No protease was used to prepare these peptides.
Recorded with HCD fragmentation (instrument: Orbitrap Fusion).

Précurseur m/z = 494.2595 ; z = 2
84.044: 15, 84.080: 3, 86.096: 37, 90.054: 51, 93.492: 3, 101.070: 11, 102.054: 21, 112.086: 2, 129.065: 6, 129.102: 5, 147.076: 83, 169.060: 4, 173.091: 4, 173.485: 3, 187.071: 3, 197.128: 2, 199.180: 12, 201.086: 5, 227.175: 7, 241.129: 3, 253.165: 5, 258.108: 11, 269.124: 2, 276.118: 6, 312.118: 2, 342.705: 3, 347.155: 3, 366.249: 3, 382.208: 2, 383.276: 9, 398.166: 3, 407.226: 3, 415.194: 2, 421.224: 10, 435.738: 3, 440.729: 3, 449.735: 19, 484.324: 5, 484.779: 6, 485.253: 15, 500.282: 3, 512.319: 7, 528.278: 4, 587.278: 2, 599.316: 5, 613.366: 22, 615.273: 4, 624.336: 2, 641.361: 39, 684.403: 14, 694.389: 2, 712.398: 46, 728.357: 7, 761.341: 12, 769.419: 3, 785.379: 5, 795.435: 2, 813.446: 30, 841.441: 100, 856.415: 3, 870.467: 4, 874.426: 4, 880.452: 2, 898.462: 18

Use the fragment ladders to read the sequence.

The neutral mass is 986.504 Da for the 2+ precursor at m/z 494.2595.

We read the y series from the C-terminus, starting from water plus a proton (19.018):
y1 90.054: +71.036 = A
y2 147.076: +57.022 = G
y3 276.118: +129.042 = E
y4 347.155: +71.037 = A
y? 761.341: +414.186 = a gap, left open
y? 874.426: +113.085 = L/I
Subtracting the last y ion from MH+: 113.09 = L/I

b ions read from the N-terminal end; the starting point is a proton (1.007):
b2 227.175: +226.168 = a gap consistent with L/I + L/I
b3 383.276: +156.101 = R
b4 512.319: +129.043 = E
b5 641.361: +129.042 = E
b6 712.398: +71.037 = A
b7 841.441: +129.043 = E
b8 898.462: +57.021 = G
Last b ion to MH+ minus water: 71.04 = A

Matched peptide: LLREEAEGA. Calculated mass: 986.503 Da. These steps cannot tell L from I.

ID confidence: very high, 99%
Ions assigned: 90.054 [y1], 147.076 [y2], 276.118 [y3], 347.155 [y4], 761.341 [y7], 874.426 [y8], 227.175 [b2], 383.276 [b3], 512.319 [b4], 641.361 [b5], 712.398 [b6], 841.441 [b7], 421.224 [b7++], 898.462 [b8], 449.735 [b8++], 129.065 [y2-H2O], 258.108 [y3-H2O], 856.415 [y8-H2O], 366.249 [b3-NH3], 624.336 [b5-NH3], 694.389 [b6-H2O], 880.452 [b8-H2O], 440.729 [b8-H2O++], 199.180 [a2], 484.324 [a4], 613.366 [a5], 684.403 [a6], 813.446 [a7], 870.467 [a8], 485.253 [precursor-H2O++], 169.060 [int. EG-H2O], 173.091 [int. EA-CO], 187.071 [int. EG], 201.086 [int. EA], 415.194 [int. REE], 528.278 [int. LREE], 84.044 [immonium E-H2O], 86.096 [immonium L/I], 102.054 [immonium E], 112.086 [immonium R-NH3]